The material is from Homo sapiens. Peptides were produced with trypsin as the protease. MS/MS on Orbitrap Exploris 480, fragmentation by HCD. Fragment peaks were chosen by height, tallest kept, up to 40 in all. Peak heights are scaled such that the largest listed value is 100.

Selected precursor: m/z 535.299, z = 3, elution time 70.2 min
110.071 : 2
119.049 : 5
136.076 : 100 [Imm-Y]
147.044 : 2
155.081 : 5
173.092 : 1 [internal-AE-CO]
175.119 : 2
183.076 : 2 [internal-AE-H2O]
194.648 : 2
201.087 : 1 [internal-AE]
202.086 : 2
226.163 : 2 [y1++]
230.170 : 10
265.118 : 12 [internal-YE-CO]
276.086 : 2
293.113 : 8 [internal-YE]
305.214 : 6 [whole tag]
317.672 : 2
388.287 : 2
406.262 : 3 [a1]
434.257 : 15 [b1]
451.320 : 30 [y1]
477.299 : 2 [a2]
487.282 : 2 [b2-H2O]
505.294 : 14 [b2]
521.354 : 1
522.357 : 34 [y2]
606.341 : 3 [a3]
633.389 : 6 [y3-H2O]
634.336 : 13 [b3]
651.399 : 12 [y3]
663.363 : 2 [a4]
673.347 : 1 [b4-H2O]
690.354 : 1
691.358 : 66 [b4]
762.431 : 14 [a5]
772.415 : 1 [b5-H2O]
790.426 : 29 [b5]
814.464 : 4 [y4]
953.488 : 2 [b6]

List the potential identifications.
1) (tmtpro)-EAEGVYEAK(tmtpro) (confidence 0.99)

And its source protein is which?
Titin (TTN, Q8WZ42), residues 19813 to 19821.